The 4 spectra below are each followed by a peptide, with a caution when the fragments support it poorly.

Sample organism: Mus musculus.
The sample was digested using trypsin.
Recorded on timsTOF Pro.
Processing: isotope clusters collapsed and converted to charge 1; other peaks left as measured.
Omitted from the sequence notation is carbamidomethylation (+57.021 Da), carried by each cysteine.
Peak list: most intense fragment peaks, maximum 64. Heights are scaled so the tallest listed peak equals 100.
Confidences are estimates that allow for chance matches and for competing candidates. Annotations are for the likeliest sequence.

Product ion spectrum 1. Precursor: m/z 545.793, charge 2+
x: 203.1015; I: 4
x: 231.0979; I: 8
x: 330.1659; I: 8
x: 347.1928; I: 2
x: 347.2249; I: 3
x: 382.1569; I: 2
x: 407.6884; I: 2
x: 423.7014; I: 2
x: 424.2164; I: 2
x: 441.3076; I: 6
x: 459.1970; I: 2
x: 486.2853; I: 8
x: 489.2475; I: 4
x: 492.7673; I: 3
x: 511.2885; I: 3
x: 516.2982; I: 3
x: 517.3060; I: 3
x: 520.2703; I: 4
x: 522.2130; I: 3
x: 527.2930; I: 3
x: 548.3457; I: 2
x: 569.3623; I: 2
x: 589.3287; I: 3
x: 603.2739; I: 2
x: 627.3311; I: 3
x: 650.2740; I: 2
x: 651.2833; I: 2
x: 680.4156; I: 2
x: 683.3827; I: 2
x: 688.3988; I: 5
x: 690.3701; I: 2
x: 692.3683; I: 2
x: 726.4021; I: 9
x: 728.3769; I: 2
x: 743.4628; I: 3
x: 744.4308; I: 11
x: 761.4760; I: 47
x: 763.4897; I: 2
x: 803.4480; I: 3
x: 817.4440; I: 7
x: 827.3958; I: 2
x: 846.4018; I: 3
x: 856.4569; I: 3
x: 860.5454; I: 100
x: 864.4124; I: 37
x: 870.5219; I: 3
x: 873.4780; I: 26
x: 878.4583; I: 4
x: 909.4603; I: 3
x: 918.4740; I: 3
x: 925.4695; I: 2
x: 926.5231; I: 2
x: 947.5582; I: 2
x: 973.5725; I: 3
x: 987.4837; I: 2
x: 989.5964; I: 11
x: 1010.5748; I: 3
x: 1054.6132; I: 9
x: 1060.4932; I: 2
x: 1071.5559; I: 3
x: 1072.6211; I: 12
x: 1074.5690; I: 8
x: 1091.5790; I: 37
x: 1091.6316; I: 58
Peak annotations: 522.2130: y4 | 650.2740: y5 | 864.4124: y6 | 489.2475: y7^2+ | 441.3076: b3 | 569.3623: b4 | 846.4018: y6-18 | 423.7014: y6-18^2+ | 683.3827: b5-17
Peptide call: LIK[hydroxyisobutyryl]QMEDK
Estimated confidence: 35%

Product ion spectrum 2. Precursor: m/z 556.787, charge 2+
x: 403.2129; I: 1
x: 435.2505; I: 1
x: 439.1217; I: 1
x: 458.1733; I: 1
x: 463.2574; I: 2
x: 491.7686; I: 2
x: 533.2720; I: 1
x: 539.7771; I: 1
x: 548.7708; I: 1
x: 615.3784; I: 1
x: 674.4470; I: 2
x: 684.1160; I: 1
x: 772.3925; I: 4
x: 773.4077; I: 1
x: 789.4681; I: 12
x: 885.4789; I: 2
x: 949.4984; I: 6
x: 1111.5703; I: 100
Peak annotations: 674.4470: y5 | 789.4681: y6 | 949.4984: y7 | 439.1217: b3
Peptide call: YCDSLLK[hydroxyisobutyryl]K
Estimated confidence: 30%
Other candidates: YCDSLLKK[hydroxyisobutyryl] (5%)

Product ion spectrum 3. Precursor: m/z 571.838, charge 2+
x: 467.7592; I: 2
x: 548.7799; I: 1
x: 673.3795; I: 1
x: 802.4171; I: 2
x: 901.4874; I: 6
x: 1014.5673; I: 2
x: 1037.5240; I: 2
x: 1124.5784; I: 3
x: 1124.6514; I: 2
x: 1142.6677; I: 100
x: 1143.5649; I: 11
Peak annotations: 673.3795: y6 | 802.4171: y7 | 901.4874: y8 | 1014.5673: y9
Peptide call: KLVELIGENK
Estimated confidence: 50%
Other candidates: KIVEK[hydroxyisobutyryl]HFR (35%)

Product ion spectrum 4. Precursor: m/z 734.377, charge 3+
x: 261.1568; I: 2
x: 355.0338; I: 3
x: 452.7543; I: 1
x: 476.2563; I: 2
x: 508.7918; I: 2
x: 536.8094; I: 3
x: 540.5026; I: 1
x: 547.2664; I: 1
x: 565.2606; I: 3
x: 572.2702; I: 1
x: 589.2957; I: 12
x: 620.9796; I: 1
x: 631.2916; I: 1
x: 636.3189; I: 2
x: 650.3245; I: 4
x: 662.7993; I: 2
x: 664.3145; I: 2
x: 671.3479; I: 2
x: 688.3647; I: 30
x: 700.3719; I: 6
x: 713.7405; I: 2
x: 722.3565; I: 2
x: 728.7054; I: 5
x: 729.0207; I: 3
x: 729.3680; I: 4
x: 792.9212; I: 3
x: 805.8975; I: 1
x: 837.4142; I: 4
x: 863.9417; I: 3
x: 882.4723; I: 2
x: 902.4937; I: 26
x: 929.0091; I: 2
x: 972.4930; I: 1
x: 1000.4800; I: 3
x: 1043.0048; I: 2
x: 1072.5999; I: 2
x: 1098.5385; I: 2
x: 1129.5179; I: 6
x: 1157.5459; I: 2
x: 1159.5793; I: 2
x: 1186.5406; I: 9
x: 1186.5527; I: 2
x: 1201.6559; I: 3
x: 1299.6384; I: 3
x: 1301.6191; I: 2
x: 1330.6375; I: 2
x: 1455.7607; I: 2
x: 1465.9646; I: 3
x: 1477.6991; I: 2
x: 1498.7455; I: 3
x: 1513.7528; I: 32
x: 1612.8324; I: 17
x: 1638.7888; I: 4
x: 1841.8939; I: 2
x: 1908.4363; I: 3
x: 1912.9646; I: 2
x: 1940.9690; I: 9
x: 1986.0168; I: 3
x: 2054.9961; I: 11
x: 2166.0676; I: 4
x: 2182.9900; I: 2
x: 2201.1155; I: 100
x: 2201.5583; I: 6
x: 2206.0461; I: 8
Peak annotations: 261.1568: y2 | 589.2957: y5 | 688.3647: y6 | 902.4937: y7 | 1072.5999: y9 | 536.8094: y9^2+ | 1201.6559: y10 | 929.0091: y15^2+ | 1986.0168: y16 | 837.4142: b7 | 1000.4800: b8 | 1129.5179: b9 | 565.2606: b9^2+ | 1186.5406: b10 | 1299.6384: b11 | 650.3245: b11^2+ | 1513.7528: b12 | 1612.8324: b13 | 863.9417: b14^2+ | 1841.8939: b15 | 1940.9690: b16 | 2054.9961: b17 | 572.2702: y5-17 | 671.3479: y6-17 | 1912.9646: a16 | 728.7054: parent-17^3+ | 2201.1155: parent
Peptide call: SQELHELYEGLK[hydroxyisobutyryl]VNDVNK
Estimated confidence: 90%
Bond coverage: 13 of 17; From protein: Pyridoxal kinase (Pdxk, Q8K183); Order not shown by the fragments: S1-Q2, L4-L7